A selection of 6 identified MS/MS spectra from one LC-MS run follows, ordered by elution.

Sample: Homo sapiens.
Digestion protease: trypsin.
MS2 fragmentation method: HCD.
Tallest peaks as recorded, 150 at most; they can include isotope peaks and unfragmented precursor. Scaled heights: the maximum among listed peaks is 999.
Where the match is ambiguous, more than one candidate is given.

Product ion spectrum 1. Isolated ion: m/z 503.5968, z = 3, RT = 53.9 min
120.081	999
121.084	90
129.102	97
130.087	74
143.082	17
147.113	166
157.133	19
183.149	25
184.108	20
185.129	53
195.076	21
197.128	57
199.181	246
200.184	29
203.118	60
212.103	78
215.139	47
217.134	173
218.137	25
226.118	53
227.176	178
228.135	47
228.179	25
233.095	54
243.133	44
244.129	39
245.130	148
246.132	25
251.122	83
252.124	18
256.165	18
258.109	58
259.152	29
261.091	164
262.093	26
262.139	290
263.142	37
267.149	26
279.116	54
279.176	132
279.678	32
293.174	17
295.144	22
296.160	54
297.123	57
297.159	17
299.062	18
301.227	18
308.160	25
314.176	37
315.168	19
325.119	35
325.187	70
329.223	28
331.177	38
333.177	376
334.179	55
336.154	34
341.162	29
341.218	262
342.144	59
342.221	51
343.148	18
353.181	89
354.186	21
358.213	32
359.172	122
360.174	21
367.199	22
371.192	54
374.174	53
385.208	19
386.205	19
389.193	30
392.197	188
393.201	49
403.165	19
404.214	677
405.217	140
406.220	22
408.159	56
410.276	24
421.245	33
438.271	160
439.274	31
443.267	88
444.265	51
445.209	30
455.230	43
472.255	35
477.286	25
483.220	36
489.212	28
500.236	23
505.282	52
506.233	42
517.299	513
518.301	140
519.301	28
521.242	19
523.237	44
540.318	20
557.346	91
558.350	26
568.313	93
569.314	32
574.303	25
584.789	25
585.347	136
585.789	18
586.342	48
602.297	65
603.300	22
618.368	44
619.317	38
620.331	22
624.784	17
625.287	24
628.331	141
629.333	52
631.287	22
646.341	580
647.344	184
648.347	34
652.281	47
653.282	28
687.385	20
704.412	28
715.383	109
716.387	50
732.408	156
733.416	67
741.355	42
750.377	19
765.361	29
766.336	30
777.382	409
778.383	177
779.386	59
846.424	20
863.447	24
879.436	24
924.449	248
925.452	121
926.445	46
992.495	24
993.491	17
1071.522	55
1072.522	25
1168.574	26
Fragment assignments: 147.113 y1 +K, 262.139 y2 +D, 333.177 y3 +A, 404.214 y4 +A, 517.299 y5 +I, 259.152 y5++, 646.341 y6 +E, 777.382 y7 +M, 389.193 y7++, 924.449 y8 +F, 1071.522 y9 +F, 1168.574 y10 +P, 584.789 y10++, 227.176 b2 +IL, 341.218 b3 +N, 438.271 b4 +P, 732.408 b6 +FF, 863.447 b7 +M, 992.495 b8 +E, 129.102 y1-H2O, 130.087 y1-NH3, 244.129 y2-H2O, 315.168 y3-H2O, 386.205 y4-H2O, 628.331 y6-H2O, 421.245 b4-NH3, 568.313 b5-NH3, 715.383 b6-NH3, 846.424 b7-NH3, 199.181 a2, 410.276 a4, 704.412 a6, 143.082 AA internal, 157.133 IA-CO internal, 184.108 NP-CO internal, 185.129 IA internal, 212.103 NP internal, 215.139 EI-CO internal, 217.134 PF-CO internal, 228.135 LN internal, 233.095 ME-CO internal, 243.133 EI internal, 245.130 PF internal, 251.122 FM-CO internal, 256.165 IAA internal, 258.109 AAD internal, 261.091 ME internal, 267.149 FF-CO internal, 279.116 FM internal, 295.144 FF internal, 325.187 LNP internal, 359.172 NPF internal, 371.192 IAAD internal, 374.174 MEI internal, 385.208 EIAA internal, 392.197 PFF internal, 408.159 FME internal, 445.209 MEIA internal, 472.255 LNPF internal, 521.242 FMEI internal, 523.237 PFFM internal, 652.281 PFFME internal, 765.361 PFFMEI internal, 120.081 imm F, 121.084 imm F 13C, 200.184 a2 13C, 218.137 PF-CO internal 13C, 228.179 b2 13C, 246.132 PF internal 13C, 252.124 FM-CO internal 13C, 262.093 ME internal 13C, 263.142 y2 13C, 334.179 y3 13C, 342.221 b3 13C, 360.174 NPF internal 13C, 393.201 PFF internal 13C, 405.217 y4 13C, 406.220 y4 13C2, 439.274 b4 13C, 518.301 y5 13C, 519.301 y5 13C2, 569.314 b5-NH3 13C, 629.333 y6-H2O 13C, 647.344 y6 13C, 648.347 y6 13C2, 653.282 PFFME internal 13C, 716.387 b6-NH3 13C, 733.416 b6 13C, 778.383 y7 13C, 779.386 y7 13C2, 925.452 y8 13C, 993.491 b8 13C, 1072.522 y9 13C
Assignment: ILNPFFMEIAADK
ID confidence: high, 99%
Could also be: none
Share of listed intensity explained: 81%
Residues whose order the peaks leave open: none

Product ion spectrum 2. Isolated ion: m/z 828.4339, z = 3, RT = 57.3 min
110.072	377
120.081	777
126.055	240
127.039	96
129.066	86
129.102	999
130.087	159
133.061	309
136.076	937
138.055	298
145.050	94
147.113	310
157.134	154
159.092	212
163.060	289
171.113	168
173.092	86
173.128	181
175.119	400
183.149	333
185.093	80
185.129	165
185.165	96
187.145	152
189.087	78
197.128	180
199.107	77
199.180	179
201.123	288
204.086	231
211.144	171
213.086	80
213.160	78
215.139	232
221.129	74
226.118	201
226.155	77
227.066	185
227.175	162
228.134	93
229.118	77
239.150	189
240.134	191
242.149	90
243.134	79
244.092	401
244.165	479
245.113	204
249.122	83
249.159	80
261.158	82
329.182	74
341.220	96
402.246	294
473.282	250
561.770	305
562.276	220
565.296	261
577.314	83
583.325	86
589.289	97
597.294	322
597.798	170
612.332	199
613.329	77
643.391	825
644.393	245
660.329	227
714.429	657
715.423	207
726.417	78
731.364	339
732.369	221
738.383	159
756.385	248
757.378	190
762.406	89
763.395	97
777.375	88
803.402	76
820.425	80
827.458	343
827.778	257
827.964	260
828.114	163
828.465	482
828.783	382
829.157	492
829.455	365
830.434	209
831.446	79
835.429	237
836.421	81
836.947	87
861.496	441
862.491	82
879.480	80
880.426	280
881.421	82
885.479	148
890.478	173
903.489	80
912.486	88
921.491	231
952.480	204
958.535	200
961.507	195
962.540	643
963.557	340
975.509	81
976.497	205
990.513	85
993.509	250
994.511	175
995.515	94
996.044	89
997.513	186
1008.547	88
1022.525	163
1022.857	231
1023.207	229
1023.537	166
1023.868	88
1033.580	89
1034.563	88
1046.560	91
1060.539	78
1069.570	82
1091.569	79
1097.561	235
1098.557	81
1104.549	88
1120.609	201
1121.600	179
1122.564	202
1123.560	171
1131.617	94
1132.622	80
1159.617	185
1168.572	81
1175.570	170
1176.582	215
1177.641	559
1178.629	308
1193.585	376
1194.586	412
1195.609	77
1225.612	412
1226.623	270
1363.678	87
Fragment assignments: 175.119 y1 +R, 402.246 y4 +GGL, 473.282 y5 +A, 643.391 y7 +GL, 714.429 y8 +A, 861.496 y9 +F, 962.540 y10 +T, 1033.580 y11 +A, 1120.609 y12 +S, 1177.641 y13 +G, 243.134 b2 +EL, 880.426 b8, 993.509 b9 +I, 1122.564 b10 +E, 561.770 b10++, 1193.585 b11 +A, 597.294 b11++, 1363.678 b13 +IG, 1159.617 y13-H2O, 975.509 b9-H2O, 1104.549 b10-H2O, 1175.570 b11-H2O, 803.402 b16-NH3++, 997.513 b20-NH3++, 215.139 a2, 228.134 GGL internal, 242.149 AIG internal, 329.182 AIGS internal, 110.072 imm H, 120.081 imm F, 562.276 b10++ 13C, 597.798 b11++ 13C, 644.393 y7 13C, 994.511 b9 13C, 995.515 b9 13C2, 1123.560 b10 13C, 1176.582 b11-H2O 13C, 1194.586 b11 13C
Assignment: ELDLSHNAIEAIGSATFAGLAGGLR
ID confidence: high, 99%
Could also be: none
Share of listed intensity explained: 33%
Residues whose order the peaks leave open: E1-L2, D3-A8, G19-L20, G22-L24

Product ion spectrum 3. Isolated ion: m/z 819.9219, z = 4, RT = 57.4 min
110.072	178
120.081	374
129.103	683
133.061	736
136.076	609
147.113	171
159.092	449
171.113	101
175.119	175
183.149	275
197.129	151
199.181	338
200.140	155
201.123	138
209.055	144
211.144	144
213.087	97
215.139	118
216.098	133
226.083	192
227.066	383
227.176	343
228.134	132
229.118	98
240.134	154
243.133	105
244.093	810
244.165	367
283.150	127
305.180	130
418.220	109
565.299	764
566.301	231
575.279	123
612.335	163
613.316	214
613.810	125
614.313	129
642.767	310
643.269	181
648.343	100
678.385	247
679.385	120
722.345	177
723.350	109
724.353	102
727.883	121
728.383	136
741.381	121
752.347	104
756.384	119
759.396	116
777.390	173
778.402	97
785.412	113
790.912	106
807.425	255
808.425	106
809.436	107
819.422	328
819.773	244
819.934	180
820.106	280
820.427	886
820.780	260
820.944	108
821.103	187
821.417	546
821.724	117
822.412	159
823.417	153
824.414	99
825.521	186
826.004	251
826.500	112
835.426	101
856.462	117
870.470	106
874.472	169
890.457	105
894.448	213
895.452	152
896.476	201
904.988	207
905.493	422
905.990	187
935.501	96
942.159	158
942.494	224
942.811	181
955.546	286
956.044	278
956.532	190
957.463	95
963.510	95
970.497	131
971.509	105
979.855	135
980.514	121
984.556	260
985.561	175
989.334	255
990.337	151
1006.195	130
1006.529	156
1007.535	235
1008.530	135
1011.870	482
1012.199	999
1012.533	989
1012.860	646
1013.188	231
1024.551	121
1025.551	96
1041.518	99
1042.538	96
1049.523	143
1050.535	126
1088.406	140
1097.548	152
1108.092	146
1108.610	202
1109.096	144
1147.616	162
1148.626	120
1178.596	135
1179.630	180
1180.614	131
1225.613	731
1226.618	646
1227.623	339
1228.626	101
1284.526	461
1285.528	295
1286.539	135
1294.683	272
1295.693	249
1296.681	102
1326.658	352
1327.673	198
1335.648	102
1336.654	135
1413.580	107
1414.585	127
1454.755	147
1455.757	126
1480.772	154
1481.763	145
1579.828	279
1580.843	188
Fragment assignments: 147.113 y1 +K, 305.180 y3 +GT, 565.299 y5 +PY, 283.150 y5++, 678.385 y6 +L, 807.425 y7 +E, 970.497 y8 +Y, 1041.518 y9 +A, 1225.613 y11 +PS, 613.316 y11++, 1326.658 y12 +T, 1454.755 y13 +K, 727.883 y13++, 722.345 y18+++, 1011.870 y25+++, 244.093 b2 +DQ, 870.470 b7, 129.103 y1-H2O, 226.083 b2-H2O, 227.066 b2-NH3, 216.098 a2, 120.081 imm F, 136.076 imm Y, 159.092 imm W, 566.301 y5 13C, 679.385 y6 13C, 728.383 y13++ 13C, 808.425 y7 13C, 971.509 y8 13C, 1012.199 y25+++ 13C, 1012.533 y25+++ 13C2, 1012.860 y25+++ 13C3, 1226.618 y11 13C, 1227.623 y11 13C2, 1228.626 y11 13C3, 1327.673 y12 13C, 1455.757 y13 13C
Assignment: DQPIFLRLEDYFWVKTPSAYELPYGTK
ID confidence: high, 99%
Could also be: none
Share of listed intensity explained: 38%
Residues whose order the peaks leave open: D1-Q2, P3-R7, L8-E9, D10-V14, P17-S18, P23-Y24, G25-T26

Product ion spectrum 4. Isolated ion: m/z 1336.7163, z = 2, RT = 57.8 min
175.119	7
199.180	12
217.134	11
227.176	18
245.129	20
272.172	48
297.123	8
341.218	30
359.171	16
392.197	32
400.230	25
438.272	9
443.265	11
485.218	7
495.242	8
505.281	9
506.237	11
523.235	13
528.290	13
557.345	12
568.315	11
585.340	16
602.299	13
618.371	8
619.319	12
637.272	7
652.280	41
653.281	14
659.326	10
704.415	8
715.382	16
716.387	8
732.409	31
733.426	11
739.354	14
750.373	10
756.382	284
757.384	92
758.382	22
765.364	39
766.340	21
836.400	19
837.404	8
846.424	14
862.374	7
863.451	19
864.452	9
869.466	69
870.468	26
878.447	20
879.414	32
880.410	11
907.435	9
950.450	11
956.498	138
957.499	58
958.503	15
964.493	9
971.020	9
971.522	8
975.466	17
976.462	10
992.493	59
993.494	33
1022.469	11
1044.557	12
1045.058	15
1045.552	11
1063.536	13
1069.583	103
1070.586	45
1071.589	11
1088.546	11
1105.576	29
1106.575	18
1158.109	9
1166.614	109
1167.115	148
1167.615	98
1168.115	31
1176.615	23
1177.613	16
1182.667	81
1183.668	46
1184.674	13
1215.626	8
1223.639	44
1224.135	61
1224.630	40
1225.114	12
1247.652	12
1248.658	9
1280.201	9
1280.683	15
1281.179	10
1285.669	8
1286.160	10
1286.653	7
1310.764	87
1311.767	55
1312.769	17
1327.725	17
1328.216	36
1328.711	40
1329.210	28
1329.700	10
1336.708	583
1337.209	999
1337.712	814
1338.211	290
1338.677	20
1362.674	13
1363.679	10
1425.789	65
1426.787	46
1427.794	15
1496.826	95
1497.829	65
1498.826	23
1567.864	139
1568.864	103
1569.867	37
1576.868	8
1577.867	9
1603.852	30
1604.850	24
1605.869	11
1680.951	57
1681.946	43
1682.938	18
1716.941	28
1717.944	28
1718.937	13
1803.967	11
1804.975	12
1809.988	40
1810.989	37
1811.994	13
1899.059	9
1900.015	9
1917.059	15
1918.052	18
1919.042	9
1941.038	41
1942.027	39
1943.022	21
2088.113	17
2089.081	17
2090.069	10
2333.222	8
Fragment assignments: 175.119 y1 +R, 272.172 y2 +P, 400.230 y3 +Q, 528.290 y4 +Q, 659.326 y5 +M, 756.382 y6 +P, 869.466 y7 +L, 956.498 y8 +S, 1069.583 y9 +L, 1182.667 y10 +L, 1310.764 y11 +K, 1425.789 y12 +D, 1496.826 y13 +A, 1567.864 y14 +A, 1680.951 y15 +I, 1809.988 y16 +E, 1941.038 y17 +M, 971.020 y17++, 2088.113 y18 +F, 1044.557 y18++, 1166.614 y20++ +PF, 1223.639 y21++ +N, 227.176 b2 +IL, 341.218 b3 +N, 438.272 b4 +P, 585.340 b5 +F, 732.409 b6 +F, 863.451 b7 +M, 992.493 b8 +E, 1105.576 b9 +I, 1176.615 b10 +A, 1247.652 b11 +A, 1362.674 b12 +D, 1603.852 b14 +KL, 1716.941 b15 +L, 1803.967 b16 +S, 1917.059 b17 +L, 739.354 y6-NH3, 1158.109 y20-NH3++, 568.315 b5-NH3, 715.382 b6-NH3, 846.424 b7-NH3, 975.466 b8-NH3, 1088.546 b9-NH3, 1899.059 b17-H2O, 1900.015 b17-NH3, 199.180 a2, 557.345 a5, 704.415 a6, 964.493 a8, 1327.725 prec-H2O++, 1328.216 prec-NH3++, 217.134 PF-CO internal, 245.129 PF internal, 359.171 NPF internal, 392.197 PFF internal, 485.218 PMQQ internal, 506.237 NPFF internal, 523.235 PFFM internal, 652.280 PFFME internal, 765.364 PFFMEI internal, 653.281 PFFME internal 13C, 716.387 b6-NH3 13C, 757.384 y6 13C, 758.382 y6 13C2, 864.452 b7 13C, 870.468 y7 13C, 957.499 y8 13C, 958.503 y8 13C2, 971.522 y17++ 13C, 976.462 b8-NH3 13C, 993.494 b8 13C, 1045.058 y18++ 13C, 1045.552 y18++ 13C2, 1070.586 y9 13C, 1071.589 y9 13C2, 1106.575 b9 13C, 1167.115 y20++ 13C, 1167.615 y20++ 13C2, 1168.115 y20++ 13C3, 1177.613 b10 13C, 1183.668 y10 13C, 1184.674 y10 13C2, 1224.135 y21++ 13C, 1224.630 y21++ 13C2, 1248.658 b11 13C, 1311.767 y11 13C, 1312.769 y11 13C2, 1328.711 prec-NH3++ 13C, 1329.210 prec-NH3++ 13C2, 1329.700 prec-NH3++ 13C3, 1363.679 b12 13C, 1426.787 y12 13C, 1427.794 y12 13C2, 1497.829 y13 13C, 1498.826 y13 13C2, 1568.864 y14 13C, 1569.867 y14 13C2, 1604.850 b14 13C, 1681.946 y15 13C, 1682.938 y15 13C2, 1717.944 b15 13C, 1718.937 b15 13C2, 1804.975 b16 13C, 1810.989 y16 13C, 1811.994 y16 13C2, 1918.052 b17 13C, 1919.042 b17 13C2, 1942.027 y17 13C, 1943.022 y17 13C2
Assignment: ILNPFFMEIAADKLLSLPMQQPR
ID confidence: high, 99%
Could also be: none
Share of listed intensity explained: 55%
Residues whose order the peaks leave open: none

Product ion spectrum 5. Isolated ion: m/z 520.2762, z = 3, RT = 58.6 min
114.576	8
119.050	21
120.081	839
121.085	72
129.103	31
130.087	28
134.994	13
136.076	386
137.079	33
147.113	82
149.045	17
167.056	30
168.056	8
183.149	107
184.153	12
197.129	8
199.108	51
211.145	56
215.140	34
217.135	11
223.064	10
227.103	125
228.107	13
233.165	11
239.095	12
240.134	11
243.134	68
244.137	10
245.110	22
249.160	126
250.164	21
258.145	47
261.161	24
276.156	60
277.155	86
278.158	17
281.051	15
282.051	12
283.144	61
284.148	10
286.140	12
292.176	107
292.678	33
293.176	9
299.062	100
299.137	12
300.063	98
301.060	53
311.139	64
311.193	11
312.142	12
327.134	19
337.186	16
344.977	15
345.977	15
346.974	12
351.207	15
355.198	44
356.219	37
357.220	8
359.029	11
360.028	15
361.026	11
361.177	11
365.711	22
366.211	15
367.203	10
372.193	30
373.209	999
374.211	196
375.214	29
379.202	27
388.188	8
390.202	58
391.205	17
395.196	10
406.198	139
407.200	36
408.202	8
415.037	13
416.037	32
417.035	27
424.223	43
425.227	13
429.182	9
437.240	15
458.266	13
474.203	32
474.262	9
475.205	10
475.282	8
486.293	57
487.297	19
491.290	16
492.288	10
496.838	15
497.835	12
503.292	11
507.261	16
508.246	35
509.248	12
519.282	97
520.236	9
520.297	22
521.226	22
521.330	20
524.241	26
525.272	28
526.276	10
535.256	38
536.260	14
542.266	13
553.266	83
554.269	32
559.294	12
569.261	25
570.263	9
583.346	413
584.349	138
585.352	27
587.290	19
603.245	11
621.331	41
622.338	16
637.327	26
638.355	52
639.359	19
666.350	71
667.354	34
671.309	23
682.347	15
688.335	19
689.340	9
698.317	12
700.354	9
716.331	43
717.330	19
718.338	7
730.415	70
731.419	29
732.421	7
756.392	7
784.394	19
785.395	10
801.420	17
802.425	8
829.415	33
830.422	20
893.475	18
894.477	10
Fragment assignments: 147.113 y1 +K, 276.156 y2 +E, 373.209 y3 +P, 486.293 y4 +I, 583.346 y5 +P, 292.176 y5++, 730.415 y6 +F, 365.711 y6++, 893.475 y7 +Y, 277.155 b2 +YI, 406.198 b3 +E, 666.350 b5 +LF, 829.415 b6 +Y, 129.103 y1-H2O, 130.087 y1-NH3, 258.145 y2-H2O, 355.198 y3-H2O, 388.188 b3-H2O, 249.160 a2, 638.355 a5, 801.420 a6, 183.149 PI-CO internal, 199.108 PE-CO internal, 211.145 PI internal, 215.140 IE-CO internal, 227.103 PE internal, 233.165 LF-CO internal, 243.134 IE internal, 261.161 LF internal, 283.144 FY-CO internal, 311.139 FY internal, 356.219 IEL internal, 372.193 ELF-H2O internal, 390.202 ELF internal, 424.223 LFY internal, 437.240 PIPE internal, 553.266 ELFY internal, 120.081 imm F, 136.076 imm Y, 121.085 imm F 13C, 137.079 imm Y 13C, 184.153 PI-CO internal 13C, 228.107 PE internal 13C, 244.137 IE internal 13C, 250.164 a2 13C, 278.158 b2 13C, 284.148 FY-CO internal 13C, 292.678 y5++ 13C, 293.176 y5++ 13C2, 312.142 FY internal 13C, 357.220 IEL internal 13C, 366.211 y6++ 13C, 374.211 y3 13C, 375.214 y3 13C2, 391.205 ELF internal 13C, 407.200 b3 13C, 408.202 b3 13C2, 425.227 LFY internal 13C, 487.297 y4 13C, 554.269 ELFY internal 13C, 584.349 y5 13C, 585.352 y5 13C2, 639.359 a5 13C, 667.354 b5 13C, 731.419 y6 13C, 732.421 y6 13C2, 802.425 a6 13C, 830.422 b6 13C, 894.477 y7 13C
Assignment: YIELFYFPIPEK
ID confidence: high, 98%
Could also be: none
Share of listed intensity explained: 78%
Residues whose order the peaks leave open: Y1-I2, L4-F5

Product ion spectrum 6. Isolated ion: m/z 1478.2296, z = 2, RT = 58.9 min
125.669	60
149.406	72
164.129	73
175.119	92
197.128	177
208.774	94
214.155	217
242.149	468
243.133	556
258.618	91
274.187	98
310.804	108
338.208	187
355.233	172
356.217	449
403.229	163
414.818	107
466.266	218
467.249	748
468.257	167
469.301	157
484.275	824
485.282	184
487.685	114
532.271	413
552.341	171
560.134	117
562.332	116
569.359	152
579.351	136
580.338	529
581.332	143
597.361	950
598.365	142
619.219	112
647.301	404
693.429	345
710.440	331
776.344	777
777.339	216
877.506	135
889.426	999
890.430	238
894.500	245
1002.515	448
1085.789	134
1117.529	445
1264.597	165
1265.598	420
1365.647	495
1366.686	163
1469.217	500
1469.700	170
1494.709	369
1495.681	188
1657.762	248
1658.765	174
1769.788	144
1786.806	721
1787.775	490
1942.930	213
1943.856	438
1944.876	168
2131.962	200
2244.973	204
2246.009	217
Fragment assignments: 175.119 y1 +R, 274.187 y2 +V, 403.229 y3 +E, 532.271 y4 +E, 647.301 y5 +D, 776.344 y6 +E, 889.426 y7 +L, 1002.515 y8 +I, 1117.529 y9 +D, 1264.597 y10 +F, 1365.647 y11 +T, 1494.709 y12 +E, 1657.762 y13 +Y, 1786.806 y14 +E, 2244.973 y19, 242.149 b2 +QI, 355.233 b3 +L, 484.275 b4 +E, 597.361 b5 +I, 710.440 b6 +L, 1769.788 y14-NH3, 338.208 b3-NH3, 466.266 b4-H2O, 467.249 b4-NH3, 579.351 b5-H2O, 580.338 b5-NH3, 693.429 b6-NH3, 894.500 b8-NH3, 214.155 a2, 1469.217 prec-NH3++, 243.133 LE internal, 356.217 ILE internal, 469.301 ILEI internal, 468.257 b4-NH3 13C, 485.282 b4 13C, 598.365 b5 13C, 890.430 y7 13C, 1265.598 y10 13C, 1658.765 y13 13C
Assignment: QILEILNSTGVEYETFDILEDEEVR picked at isotope +1
ID confidence: fairly high, 90%
Could also be: none
Share of listed intensity explained: 77%
Residues whose order the peaks leave open: Q1-I2, N7-V11